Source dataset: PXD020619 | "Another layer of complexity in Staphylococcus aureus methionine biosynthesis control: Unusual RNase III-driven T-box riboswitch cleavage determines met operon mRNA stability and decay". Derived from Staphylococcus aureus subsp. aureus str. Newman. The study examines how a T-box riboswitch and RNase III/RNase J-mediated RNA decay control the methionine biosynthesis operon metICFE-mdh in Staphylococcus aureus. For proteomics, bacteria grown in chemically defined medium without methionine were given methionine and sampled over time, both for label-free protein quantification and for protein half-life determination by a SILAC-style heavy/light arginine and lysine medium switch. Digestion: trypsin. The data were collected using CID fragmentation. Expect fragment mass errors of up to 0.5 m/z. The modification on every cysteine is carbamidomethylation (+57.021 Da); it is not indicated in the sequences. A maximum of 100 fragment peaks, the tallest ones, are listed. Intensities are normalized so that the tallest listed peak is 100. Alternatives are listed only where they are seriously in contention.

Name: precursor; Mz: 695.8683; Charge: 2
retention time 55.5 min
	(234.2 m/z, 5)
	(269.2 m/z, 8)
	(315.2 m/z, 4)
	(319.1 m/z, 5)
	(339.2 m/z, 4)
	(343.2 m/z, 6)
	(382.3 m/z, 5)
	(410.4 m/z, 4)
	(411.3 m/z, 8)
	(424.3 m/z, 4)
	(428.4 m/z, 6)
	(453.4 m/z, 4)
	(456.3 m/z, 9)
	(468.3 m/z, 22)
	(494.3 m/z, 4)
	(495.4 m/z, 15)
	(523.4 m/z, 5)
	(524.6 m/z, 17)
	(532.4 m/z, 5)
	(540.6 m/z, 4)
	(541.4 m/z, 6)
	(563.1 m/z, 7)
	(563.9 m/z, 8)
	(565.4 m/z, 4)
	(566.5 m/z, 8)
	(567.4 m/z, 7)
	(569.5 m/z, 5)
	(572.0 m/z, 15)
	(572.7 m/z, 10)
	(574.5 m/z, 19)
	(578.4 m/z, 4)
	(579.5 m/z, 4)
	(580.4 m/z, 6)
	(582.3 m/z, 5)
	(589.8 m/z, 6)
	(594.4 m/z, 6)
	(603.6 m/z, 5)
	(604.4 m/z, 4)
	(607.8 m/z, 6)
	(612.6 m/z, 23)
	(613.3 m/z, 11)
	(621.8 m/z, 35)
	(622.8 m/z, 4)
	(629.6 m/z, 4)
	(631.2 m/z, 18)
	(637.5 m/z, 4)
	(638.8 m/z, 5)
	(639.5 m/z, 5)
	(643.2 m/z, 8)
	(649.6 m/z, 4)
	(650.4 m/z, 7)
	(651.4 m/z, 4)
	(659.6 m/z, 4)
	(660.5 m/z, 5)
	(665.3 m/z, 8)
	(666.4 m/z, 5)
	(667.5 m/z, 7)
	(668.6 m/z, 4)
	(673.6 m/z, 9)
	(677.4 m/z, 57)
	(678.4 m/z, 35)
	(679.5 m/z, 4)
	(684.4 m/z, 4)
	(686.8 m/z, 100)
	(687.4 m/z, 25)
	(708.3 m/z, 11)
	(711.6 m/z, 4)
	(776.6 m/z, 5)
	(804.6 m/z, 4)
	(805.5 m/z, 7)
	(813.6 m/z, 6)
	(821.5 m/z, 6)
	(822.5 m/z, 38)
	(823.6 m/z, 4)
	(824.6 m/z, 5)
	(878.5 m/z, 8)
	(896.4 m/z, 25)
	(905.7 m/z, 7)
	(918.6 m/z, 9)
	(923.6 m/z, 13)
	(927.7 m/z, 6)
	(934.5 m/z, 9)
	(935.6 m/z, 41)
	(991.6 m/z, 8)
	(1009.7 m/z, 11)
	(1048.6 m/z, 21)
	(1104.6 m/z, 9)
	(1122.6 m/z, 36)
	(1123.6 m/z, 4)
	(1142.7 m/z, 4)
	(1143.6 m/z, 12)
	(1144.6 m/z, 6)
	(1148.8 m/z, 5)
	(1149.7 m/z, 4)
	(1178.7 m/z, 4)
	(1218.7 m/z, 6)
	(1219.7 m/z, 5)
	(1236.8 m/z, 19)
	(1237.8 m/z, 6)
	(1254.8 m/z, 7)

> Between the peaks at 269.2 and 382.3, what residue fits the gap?
The step is 113.1; leucine or isoleucine (L/I) has residue mass 113.1 and matches it.

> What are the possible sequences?
* ELNEER[Label:13C(6)15N(4)]DILNK[Label:13C(6)15N(2)] - near certain, 99%

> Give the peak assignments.
269.2 y2 +NK[Label:13C(6)15N(2)] | 382.3 y3 +L | 495.4 y4 +I | 776.6 y6 +R[Label:13C(6)15N(4)]D | 905.7 y7 +E | 1148.8 y9 +NE | 896.4 b7 | 1009.7 b8 +I | 1122.6 b9 +L | 1236.8 b10 +N | 339.2 b3-18 | 468.3 b4-18 | 878.5 b7-18 | 991.6 b8-18 | 1104.6 b9-18 | 1218.7 b10-18 | 686.8 precursor-18^2 | 1123.6 b9 isotope | 1149.7 y9 isotope | 1237.8 b10 isotope

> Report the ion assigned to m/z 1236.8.
The peak at m/z 1236.8 is b10: the first 10 residues (ELNEERDILN), charge 1+.

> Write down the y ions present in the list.
y2, y3, y4, y6, y7 and y9.

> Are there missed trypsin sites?
It has none.

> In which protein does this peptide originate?
Aminoacyltransferase FemA (femA, P0A0A5), residues 251 to 261; the same sequence is also encoded elsewhere (other genes: 3).